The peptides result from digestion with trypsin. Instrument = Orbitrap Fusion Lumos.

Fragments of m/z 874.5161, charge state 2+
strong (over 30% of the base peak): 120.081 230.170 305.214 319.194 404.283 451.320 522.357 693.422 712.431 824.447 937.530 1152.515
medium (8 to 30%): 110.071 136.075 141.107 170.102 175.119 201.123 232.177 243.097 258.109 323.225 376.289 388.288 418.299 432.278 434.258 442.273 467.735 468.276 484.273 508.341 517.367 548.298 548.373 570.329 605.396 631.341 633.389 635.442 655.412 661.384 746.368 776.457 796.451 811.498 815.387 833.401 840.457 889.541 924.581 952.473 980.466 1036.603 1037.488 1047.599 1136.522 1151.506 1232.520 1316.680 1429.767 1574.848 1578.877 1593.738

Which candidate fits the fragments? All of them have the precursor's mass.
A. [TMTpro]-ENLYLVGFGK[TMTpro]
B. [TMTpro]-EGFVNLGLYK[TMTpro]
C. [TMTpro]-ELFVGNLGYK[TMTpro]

A
Count of matched b and y ions: 12 for A, 2 for B and 2 for C.

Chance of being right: 0.99
Peak annotations: y1 (451.320); tag ion (305.214); immonium F (120.081); b4 (824.447); y4 (712.431); b5 (937.530); b3 (661.384); y5 (811.498); b6 (1036.603); b2 (548.298); y2 (508.341); a3 (633.389); b1 (434.258); immonium Y (136.075); y6 (924.581); a4 (796.451); y3 (655.412)